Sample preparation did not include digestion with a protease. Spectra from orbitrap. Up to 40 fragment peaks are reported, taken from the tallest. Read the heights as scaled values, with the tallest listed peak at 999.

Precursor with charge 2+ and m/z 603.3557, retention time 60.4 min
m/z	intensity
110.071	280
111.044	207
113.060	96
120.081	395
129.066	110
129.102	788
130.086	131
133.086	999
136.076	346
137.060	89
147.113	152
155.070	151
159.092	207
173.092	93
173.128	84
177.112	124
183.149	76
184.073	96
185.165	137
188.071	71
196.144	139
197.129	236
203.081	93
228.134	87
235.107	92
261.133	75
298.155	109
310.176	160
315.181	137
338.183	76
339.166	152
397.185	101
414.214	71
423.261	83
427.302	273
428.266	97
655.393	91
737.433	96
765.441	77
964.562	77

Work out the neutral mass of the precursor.
Take the m/z, subtract 1.00728, multiply what remains by 2, and you get 1204.697 Da.

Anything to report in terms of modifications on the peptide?
No, none.

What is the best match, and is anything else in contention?
1) QINLWKIYK | 99%

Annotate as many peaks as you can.
y1 +K 147.113, y2 +Y 310.176, y3 +I 423.261, y5 +WK 737.433, y7 +NL 964.562, y1-18 129.102, y1-17 130.086, b3-18 338.183, b3-17 339.166, b6-18 765.441, internal NLW 414.214, internal LWK 428.266, Imm-Y 136.076, Imm-W 159.092

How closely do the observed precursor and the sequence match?
m/z (calc) = 603.3557; error = 0.0 ppm.

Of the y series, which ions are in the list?
y1, y2, y3, y5 and y7.

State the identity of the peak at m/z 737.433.
Ion y5 is the peak at m/z 737.433: the last 5 residues (WKIYK), charge 1+.

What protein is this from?
AT-rich interactive domain-containing protein 5A (ARID5A, Q03989), residues 86 to 94.